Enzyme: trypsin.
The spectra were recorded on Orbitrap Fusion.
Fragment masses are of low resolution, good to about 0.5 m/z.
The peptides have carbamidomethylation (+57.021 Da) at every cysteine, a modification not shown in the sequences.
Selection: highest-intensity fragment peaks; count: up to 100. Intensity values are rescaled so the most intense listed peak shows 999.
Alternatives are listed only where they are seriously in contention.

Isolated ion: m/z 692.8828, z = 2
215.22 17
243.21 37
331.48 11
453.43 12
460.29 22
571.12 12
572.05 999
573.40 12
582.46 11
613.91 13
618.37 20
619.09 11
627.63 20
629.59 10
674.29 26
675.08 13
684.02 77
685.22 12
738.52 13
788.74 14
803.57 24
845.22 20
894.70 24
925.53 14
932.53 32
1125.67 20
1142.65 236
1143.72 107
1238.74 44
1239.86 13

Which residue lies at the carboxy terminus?
Lysine, i.e. K.

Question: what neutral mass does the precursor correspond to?
1383.751 Da, where the mass equals 2 times (m/z − 1.00728).

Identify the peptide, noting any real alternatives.
IEPLEETLEAIK - 0.99

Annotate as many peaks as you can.
215.22 [a2]; 460.29 [y4]; 572.05 [y10 2+]; 573.40 [y5]; 684.02 [p-H2O 2+]; 803.57 [y7]; 925.53 [b8]; 932.53 [y8]; 1142.65 [y10]; 1143.72 [y10 iso1]; 1238.74 [b11]; 1239.86 [b11 iso1]

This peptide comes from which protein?
Putative gluconeogenesis factor (B2M23_13405, A0AAC9QVW4), residues 185 to 196 (shared; other genes: 1).